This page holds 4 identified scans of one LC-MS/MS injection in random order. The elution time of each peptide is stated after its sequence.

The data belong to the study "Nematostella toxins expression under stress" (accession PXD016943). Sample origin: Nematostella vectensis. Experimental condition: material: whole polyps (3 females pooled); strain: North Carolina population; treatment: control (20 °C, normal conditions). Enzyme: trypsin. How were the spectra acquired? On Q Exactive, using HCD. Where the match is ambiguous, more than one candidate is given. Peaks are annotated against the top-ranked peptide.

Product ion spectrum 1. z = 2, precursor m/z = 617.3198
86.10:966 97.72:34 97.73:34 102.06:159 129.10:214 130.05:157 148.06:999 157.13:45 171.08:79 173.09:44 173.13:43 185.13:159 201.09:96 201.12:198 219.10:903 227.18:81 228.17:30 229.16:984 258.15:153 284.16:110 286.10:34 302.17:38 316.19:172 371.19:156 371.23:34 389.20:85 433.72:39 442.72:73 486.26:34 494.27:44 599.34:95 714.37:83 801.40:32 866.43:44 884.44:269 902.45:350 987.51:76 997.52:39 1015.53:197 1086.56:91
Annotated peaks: 86.10 = imm. L/I, 102.06 = imm. E, 130.05 = y1-H2O, 148.06 = y1, 157.13 = int(LA-CO), 185.13 = int(LA), 201.09 = y2-H2O, 219.10 = y2, 228.17 = b2, 258.15 = int(KE), 284.16 = int(STL-H2O), 302.17 = int(STL), 442.72 = b8-H2O++, 486.26 = b4, 599.34 = b5, 714.37 = b6, 801.40 = b7, 884.44 = b8-H2O, 902.45 = b8, 997.52 = b9-H2O, 1015.53 = b9, 1086.56 = b10
Leading candidate: VKEELDSTLAE, probability 0.99
tR = 56.2 min

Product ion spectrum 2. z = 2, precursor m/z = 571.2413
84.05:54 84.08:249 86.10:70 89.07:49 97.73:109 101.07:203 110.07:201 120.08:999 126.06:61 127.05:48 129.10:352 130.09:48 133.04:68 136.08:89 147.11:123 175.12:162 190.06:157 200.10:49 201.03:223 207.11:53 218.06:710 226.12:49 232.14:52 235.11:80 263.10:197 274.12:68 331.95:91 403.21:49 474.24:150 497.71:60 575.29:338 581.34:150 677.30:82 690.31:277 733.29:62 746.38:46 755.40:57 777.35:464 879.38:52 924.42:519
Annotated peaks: 120.08 = imm. F, 133.04 = imm. C(cam), 175.12 = y1, 190.06 = a2, 207.11 = int(FS-CO), 218.06 = b2, 235.11 = int(FS), 403.21 = y3, 474.24 = y4, 575.29 = y5, 690.31 = y6, 777.35 = y7, 924.42 = y8
Leading candidate: GC[Carbamidomethyl]FSDTANNR, probability 0.99
tR = 22.9 min

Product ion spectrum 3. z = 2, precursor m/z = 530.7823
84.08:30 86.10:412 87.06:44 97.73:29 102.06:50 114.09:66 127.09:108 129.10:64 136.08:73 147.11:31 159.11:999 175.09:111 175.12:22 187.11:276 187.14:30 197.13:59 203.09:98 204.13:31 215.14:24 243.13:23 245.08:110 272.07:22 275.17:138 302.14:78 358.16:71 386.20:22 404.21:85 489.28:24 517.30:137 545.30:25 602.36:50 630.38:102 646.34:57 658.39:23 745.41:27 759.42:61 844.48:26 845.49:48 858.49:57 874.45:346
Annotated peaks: 84.08 = imm. K-NH3, 86.10 = imm. L/I, 102.06 = imm. E, 129.10 = y1-H2O, 147.11 = y1, 159.11 = a2, 187.11 = b2, 204.13 = y2, 215.14 = int(EI-CO), 243.13 = int(EI), 245.08 = int(DE), 275.17 = y3, 302.14 = b3, 358.16 = int(DEI), 386.20 = y4-H2O, 404.21 = y4, 517.30 = y5, 630.38 = y6, 759.42 = y7, 874.45 = y8
Leading candidate: SVDEIIQ[Deamidated]AGK, probability 0.99
tR = 67.2 min

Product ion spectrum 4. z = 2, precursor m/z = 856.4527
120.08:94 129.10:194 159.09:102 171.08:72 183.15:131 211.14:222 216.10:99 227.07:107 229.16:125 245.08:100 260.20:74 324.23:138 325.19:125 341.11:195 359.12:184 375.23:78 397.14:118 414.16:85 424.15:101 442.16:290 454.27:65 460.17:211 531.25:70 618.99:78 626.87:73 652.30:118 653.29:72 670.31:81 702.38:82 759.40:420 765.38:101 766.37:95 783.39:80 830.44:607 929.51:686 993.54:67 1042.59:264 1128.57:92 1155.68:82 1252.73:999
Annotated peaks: 183.15 = int(PL-CO), 211.14 = int(PL), 216.10 = int(NT), 227.07 = b2-H2O, 245.08 = b2, 260.20 = y2, 324.23 = int(PLI), 341.11 = b3-H2O, 359.12 = b3, 375.23 = y3, 442.16 = b4-H2O, 460.17 = b4, 626.87 = y14++, 652.30 = b6-H2O, 670.31 = b6, 702.38 = y8, 759.40 = y9, 765.38 = b7-H2O, 766.37 = b7-NH3, 783.39 = b7, 830.44 = y10, 929.51 = y11, 1042.59 = y12, 1155.68 = y13, 1252.73 = y14
Leading candidate: EDNTPLIVAGGGGGVDKL, probability 0.99
tR = 97.8 min